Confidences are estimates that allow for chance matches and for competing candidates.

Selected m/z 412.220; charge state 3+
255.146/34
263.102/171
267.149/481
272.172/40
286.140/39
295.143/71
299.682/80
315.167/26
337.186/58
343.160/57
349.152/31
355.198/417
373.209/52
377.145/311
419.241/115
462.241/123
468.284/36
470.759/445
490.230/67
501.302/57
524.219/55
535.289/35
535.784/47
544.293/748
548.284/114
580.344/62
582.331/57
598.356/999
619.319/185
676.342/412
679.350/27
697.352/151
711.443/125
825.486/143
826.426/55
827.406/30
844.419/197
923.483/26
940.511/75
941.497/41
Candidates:
1) FFDNLPKEPK, confident
Formula: C59H87N13O16
Calculated mass: 1233.6394 Da
Share of listed intensity explained: 74%
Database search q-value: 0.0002
Neutral mass: 1233.638 Da
Peptide ends: one end was not made by the enzyme
Residues whose order the peaks leave open: E8-K10
Marked peaks: 263.102 internal FD, 267.149 a2, 295.143 b2, 299.682 y5^2, 343.160 internal DNL, 355.198 y3-H2O, 373.209 y3, 377.145 internal FDN, 462.241 y8-NH3^2, 468.284 internal LPKE, 470.759 y8^2, 490.230 internal FDNL, 501.302 y4, 524.219 b4, 535.289 y9-H2O^2, 535.784 y9-NH3^2, 544.293 y9^2, 580.344 y5-H2O, 598.356 y5, 711.443 y6, 825.486 y7, 923.483 y8-NH3, 940.511 y8

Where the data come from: This one is from Myxococcus xanthus DK 1622. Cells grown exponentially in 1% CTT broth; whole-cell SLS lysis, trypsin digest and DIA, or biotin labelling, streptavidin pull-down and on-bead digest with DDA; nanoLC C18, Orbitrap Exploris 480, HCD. Conditions of this sample: strain: DK1622 background; material: cells. Proteins were subjected to digestion with trypsin. Spectra were recorded on Orbitrap Exploris 480 using HCD fragmentation.